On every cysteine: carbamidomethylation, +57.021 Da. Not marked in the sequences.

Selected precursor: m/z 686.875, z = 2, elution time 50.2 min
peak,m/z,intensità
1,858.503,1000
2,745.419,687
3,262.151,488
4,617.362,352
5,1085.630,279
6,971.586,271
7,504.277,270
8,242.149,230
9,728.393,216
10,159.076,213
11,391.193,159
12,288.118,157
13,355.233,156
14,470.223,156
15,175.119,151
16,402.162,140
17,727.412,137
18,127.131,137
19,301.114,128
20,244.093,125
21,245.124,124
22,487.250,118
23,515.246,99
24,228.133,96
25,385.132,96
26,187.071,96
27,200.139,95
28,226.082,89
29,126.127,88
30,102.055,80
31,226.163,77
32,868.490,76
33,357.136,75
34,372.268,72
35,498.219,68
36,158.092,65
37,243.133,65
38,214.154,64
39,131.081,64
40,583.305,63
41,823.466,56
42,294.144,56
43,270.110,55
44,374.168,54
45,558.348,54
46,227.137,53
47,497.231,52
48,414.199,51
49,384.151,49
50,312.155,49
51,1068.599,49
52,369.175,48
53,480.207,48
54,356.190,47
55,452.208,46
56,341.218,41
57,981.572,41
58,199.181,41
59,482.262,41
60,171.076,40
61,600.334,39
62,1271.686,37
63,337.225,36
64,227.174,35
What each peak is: y7 at 858.503, y6 at 745.419, y2 at 262.151, y5 at 617.362, y9 at 1085.630, y8 at 971.586, y4 at 504.277, internal LQ at 242.149, y6-17 at 728.393, b2 at 159.076, y3 at 391.193, b3 at 288.118, internal LLQ at 355.233, y1 at 175.119, b4 at 402.162, y6-18 at 727.412, internal GEN at 301.114, internal EN at 244.093, y2-17 at 245.124, y4-17 at 487.250, b5 at 515.246, internal NL at 228.133, b4-17 at 385.132, internal GE at 187.071, internal NL-28 at 200.139, internal EN-18 at 226.082, imm E at 102.055, b5-17 at 498.219, y1-17 at 158.092, internal LE at 243.133, internal LQ-28 at 214.154, a2 at 131.081, b3-18 at 270.110, y3-17 at 374.168, b5-18 at 497.231, internal GENL at 414.199, b4-18 at 384.151, y9-17 at 1068.599, internal NLL at 341.218, internal LL-28 at 199.181, y5-17 at 600.334, y11 at 1271.686, internal LL at 227.174
Candidates, best first:
1) TGENLLQILESR [99%]
Calculated mass: 1371.7358 Da
Explained intensity: 84%
Backbone bonds with an ion: 11 of 11
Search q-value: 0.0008
Protein's organism: Actinosynnema pretiosum
Order not shown by the fragments: none

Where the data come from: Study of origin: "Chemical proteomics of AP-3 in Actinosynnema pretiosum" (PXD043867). This one is from Actinosynnema pretiosum. The study asks which proteins of the ansamitocin P-3 (AP-3) producer Actinosynnema pretiosum bind its own product. Cell lysates were photo-crosslinked with an AP-3-derived diazirine-alkyne probe (QG-YNE) or a control probe lacking AP-3 (dead-YNE), enriched on streptavidin, and compared by TMT 2-plex in three assays with different UV exposure times. Mycelial lysate incubated with probe, UV 365 nm crosslinking, click to biotin-azide, streptavidin enrichment, on-bead trypsin digestion, TMT 126 (dead-YNE) / 127 (QG-YNE) labelling; nanoLC PepMap C18, Orbitrap Fusion Lumos. Conditions of this sample: strain: ATCC 31280; material: mycelium cell lysate; genotype: wild type; extract: photoaffinity probe pull-down, streptavidin enrichment; tmt mix: dead-YNE control probe (126) and QG-YNE AP-3 probe (127). Proteolytic enzyme: trypsin. Setup: Orbitrap Fusion Lumos, HCD.